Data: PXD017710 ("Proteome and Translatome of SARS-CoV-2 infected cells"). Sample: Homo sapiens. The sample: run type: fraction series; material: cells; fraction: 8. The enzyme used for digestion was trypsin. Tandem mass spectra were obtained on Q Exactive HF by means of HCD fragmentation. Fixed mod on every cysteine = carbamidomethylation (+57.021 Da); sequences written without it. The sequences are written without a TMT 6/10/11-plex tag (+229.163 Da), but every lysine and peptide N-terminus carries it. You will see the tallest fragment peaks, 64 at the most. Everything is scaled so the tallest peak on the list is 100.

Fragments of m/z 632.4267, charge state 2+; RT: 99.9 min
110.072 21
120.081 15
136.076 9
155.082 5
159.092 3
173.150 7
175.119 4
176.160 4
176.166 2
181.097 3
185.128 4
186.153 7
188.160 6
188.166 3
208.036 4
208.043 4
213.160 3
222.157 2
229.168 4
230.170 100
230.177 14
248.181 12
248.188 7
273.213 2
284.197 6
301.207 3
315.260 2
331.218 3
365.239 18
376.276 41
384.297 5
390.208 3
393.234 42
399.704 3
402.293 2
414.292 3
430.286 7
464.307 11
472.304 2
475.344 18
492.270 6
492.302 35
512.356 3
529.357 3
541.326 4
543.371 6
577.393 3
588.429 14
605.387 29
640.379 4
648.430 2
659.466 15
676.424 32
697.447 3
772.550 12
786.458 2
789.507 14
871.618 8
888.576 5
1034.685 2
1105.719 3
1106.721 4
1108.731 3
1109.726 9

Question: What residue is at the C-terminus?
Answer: K, that is, lysine.

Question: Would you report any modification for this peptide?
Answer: No modifications to list.

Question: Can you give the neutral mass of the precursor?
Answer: 1262.839 Da, the result of (m/z minus 1.00728) times 2.

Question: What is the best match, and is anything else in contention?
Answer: YVLALVK
How sure: high, 99%

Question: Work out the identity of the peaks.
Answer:
m/z 136.076: Y immonium
m/z 185.128: int LA
m/z 213.160: int VL
m/z 230.170: tag ion
m/z 284.197: int VLA
m/z 365.239: a1
m/z 376.276: y1
m/z 393.234: b1
m/z 464.307: a2
m/z 475.344: y2
m/z 492.302: b2
m/z 577.393: a3
m/z 588.429: y3
m/z 605.387: b3
m/z 648.430: a4
m/z 659.466: y4
m/z 676.424: b4
m/z 772.550: y5
m/z 789.507: b5
m/z 871.618: y6
m/z 888.576: b6

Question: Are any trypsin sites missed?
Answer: It has none.

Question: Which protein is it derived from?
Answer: RNA-binding protein 26 (RBM26, Q5T8P6), residues 35 to 41.

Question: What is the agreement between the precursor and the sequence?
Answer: Calculated m/z 632.4257 implies an error of +1.6 ppm.

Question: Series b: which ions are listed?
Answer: b1, b2, b3, b4, b5 and b6.